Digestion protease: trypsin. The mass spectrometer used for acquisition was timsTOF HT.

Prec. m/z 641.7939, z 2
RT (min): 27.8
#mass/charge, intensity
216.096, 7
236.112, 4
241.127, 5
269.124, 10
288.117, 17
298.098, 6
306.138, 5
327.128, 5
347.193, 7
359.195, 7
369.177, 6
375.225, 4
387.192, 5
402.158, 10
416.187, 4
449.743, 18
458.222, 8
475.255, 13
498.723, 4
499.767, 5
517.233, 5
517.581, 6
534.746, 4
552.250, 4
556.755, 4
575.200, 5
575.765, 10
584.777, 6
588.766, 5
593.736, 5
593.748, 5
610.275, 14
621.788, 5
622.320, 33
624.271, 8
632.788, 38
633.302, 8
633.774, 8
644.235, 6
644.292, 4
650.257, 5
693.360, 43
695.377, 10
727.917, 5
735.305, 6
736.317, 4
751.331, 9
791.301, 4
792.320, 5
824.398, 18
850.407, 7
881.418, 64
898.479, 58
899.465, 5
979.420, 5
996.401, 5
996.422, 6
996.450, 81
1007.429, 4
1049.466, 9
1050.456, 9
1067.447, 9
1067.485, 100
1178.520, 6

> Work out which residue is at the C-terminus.
Lysine, K.

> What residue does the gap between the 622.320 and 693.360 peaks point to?
The observed gap, 71.040, agrees with the residue mass of alanine (A), 71.037.

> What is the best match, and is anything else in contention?
NTADGMAFQAEK
Match confidence: 99%

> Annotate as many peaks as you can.
216.10 = b2, 269.12 = b3-18, 347.19 = y3, 402.16 = b4, 458.22 = y4-17, 475.26 = y4, 498.72 = y9^2, 575.77 = y11-18^2, 584.78 = y11^2, 622.32 = y5, 632.79 = precursor-18^2, 644.24 = b7-17, 693.36 = y6, 791.30 = b8-17, 824.40 = y7, 881.42 = y8, 979.42 = y9-17, 996.45 = y9, 1007.43 = b10, 1049.47 = y10-18, 1050.46 = y10-17, 1067.49 = y10

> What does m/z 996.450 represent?
The peak at m/z 996.450 is assigned to y9, which represents the last 9 residues (DGMAFQAEK), charge 1+.